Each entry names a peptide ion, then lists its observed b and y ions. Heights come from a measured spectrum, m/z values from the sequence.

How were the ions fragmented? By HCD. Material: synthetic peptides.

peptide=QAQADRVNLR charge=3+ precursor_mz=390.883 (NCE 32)
175.119 = 348 y1; 200.103 = 130 b2; 288.203 = 98 y2; 329.211 = 674 y5 2+; 386.725 = 315 y6 2+
402.246 = 272 y3; 422.243 = 1000 y7 2+; 486.273 = 674 y8 2+; 498.765 = 22 b9 2+; 501.314 = 217 y4
521.791 = 337 y9 2+

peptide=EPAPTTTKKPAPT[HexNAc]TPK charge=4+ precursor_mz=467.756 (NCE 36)
147.113 = 270 y1; 227.103 = 30 b2; 244.166 = 1000 y2; 345.213 = 160 y3; 585.840 = 180 y9 2+
636.364 = 240 y10 2+

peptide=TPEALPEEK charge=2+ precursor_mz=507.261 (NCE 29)
147.113 = 100 y1; 199.108 = 180 b2; 276.155 = 130 y2; 328.150 = 90 b3; 399.187 = 80 b4
456.737 = 1000 y8 2+; 502.251 = 340 y4; 512.271 = 90 b5; 609.324 = 20 b6; 615.335 = 100 y5
686.372 = 240 y6; 738.367 = 20 b7; 815.415 = 280 y7; 912.467 = 70 y8

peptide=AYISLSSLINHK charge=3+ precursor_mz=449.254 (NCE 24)
147.113 = 50 y1; 235.108 = 300 b2; 284.172 = 20 y2; 348.192 = 20 b3; 356.211 = 20 y6 2+
398.215 = 60 y3; 399.727 = 70 y7 2+; 435.224 = 20 b4; 456.269 = 190 y8 2+; 499.785 = 630 y9 2+
511.299 = 80 y4; 548.308 = 20 b5; 556.327 = 1000 y10 2+; 624.383 = 50 y5; 637.859 = 100 y11 2+
711.415 = 100 y6; 798.447 = 270 y7; 911.531 = 90 y8; 998.563 = 110 y9

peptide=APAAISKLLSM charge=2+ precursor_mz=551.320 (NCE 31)
150.058 = 310 y1; 169.097 = 660 b2; 237.090 = 490 y2; 240.134 = 560 b3; 311.171 = 350 b4
376.737 = 60 b8 2+; 424.255 = 130 b5; 515.802 = 1000 y10 2+; 591.353 = 70 y5; 678.385 = 550 y6
752.466 = 80 b8; 791.470 = 400 y7; 862.507 = 320 y8; 865.551 = 230 b9; 933.544 = 410 y9
952.583 = 50 b10

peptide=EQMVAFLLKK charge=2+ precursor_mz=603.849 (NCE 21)
258.108 = 750 b2; 648.444 = 250 y5; 719.481 = 750 y6; 818.550 = 500 y7; 949.590 = 1000 y8

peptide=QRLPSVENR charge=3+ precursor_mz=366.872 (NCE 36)
175.119 = 800 y1; 199.629 = 27 b3 2+; 285.167 = 933 b2; 289.162 = 973 y2; 398.251 = 760 b3
418.204 = 1000 y3; 495.304 = 40 b4; 517.273 = 440 y4; 582.336 = 320 b5; 604.305 = 400 y5
701.358 = 120 y6; 814.442 = 13 y7

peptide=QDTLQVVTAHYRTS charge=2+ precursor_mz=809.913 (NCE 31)
244.093 = 170 b2; 345.140 = 400 b3; 458.225 = 150 b4; 526.262 = 120 y4; 586.283 = 120 b5
663.321 = 280 y5; 688.370 = 120 y12 2+; 734.358 = 330 y6; 835.406 = 620 y7; 934.474 = 1000 y8
1033.542 = 770 y9; 1161.601 = 680 y10; 1274.685 = 130 y11